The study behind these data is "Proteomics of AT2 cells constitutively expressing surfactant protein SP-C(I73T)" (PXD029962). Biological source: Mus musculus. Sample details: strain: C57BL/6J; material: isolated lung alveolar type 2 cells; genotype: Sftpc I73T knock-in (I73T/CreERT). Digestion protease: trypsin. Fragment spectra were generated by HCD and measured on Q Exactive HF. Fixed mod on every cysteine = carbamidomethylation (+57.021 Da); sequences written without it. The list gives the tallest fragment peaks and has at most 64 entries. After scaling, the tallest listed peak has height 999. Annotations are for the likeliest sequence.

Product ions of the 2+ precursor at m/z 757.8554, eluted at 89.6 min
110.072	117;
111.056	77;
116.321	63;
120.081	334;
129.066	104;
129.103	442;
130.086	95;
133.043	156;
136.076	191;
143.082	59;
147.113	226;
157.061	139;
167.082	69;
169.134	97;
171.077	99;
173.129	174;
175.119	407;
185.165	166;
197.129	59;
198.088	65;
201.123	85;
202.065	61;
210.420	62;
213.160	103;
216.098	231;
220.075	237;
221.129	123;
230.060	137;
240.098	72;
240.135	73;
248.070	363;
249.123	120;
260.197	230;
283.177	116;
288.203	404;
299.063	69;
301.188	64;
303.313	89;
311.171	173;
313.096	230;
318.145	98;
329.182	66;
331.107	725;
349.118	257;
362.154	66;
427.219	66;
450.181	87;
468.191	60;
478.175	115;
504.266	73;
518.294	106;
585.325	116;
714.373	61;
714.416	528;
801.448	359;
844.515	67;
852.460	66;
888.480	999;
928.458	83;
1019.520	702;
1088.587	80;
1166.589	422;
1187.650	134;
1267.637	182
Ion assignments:
mz,ion
175.119,y1
288.203,y2
518.294,y4
714.416,y6
801.448,y7
888.480,y8
1019.520,y9
1166.589,y10
1267.637,y11
248.070,b2
349.118,b3
230.060,b2-H2O
331.107,b3-H2O
478.175,b4-H2O
133.043,a1
220.075,a2
169.134,int(PV-CO)
173.129,int(VT-CO)
197.129,int(PV)
201.123,int(VT)
221.129,int(TF-CO)
249.123,int(TF)
427.219,int(PVTE)
120.081,imm F
Candidates:
1) CSTFMSSPVTELR (confident)
Precursor error: +3.8 ppm; Matched intensity: 61%; Bonds covered: 9 of 12; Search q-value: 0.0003; Protein match: Oxygen-dependent coproporphyrinogen-III oxidase, mitochondrial (Cpox, P36552); Species: Mus musculus; Observed mass: 1513.696 Da; Residues the ladder does not order: C1-S2, P8-V9, T10-E11